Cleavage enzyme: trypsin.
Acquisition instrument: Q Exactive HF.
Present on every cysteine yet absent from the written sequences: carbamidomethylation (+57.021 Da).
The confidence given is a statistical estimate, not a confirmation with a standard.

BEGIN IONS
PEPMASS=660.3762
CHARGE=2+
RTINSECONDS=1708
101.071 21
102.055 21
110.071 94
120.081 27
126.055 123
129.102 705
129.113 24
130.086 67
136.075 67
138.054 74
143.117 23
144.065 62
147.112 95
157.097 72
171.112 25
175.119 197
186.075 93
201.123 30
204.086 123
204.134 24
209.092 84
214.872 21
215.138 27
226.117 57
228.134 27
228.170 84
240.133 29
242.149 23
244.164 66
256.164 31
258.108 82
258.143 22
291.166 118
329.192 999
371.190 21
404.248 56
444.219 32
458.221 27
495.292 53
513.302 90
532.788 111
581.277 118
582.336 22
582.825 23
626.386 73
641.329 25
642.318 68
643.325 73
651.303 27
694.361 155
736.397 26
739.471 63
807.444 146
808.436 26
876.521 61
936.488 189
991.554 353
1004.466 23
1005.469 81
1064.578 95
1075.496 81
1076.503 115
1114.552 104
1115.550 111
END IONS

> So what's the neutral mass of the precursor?
A neutral mass of 1318.738 Da follows from (m/z − 1.00728) × 2.

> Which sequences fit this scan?
GVVKEIIHDPGR [99%]

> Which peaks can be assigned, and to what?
[(175.119, "y1"), (329.192, "y3"), (444.219, "y4"), (581.277, "y5"), (694.361, "y6"), (807.444, "y7"), (936.488, "y8"), (1064.578, "y9"), (157.097, "b2"), (256.164, "b3"), (513.302, "b5"), (626.386, "b6"), (739.471, "b7"), (876.521, "b8"), (991.554, "b9"), (495.292, "b5-H2O"), (129.102, "a2"), (228.170, "a3"), (240.133, "int KE-H2O"), (258.143, "int KE"), (102.055, "imm E"), (110.071, "imm H"), (129.113, "imm R")]

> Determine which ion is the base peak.
What appears at m/z 329.192 is y3, namely the last 3 residues (PGR), charge 1+.

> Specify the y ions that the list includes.
y1, y3, y4, y5, y6, y7, y8 and y9.

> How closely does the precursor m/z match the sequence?
+1.6 ppm, based on a calculated m/z of 660.3751.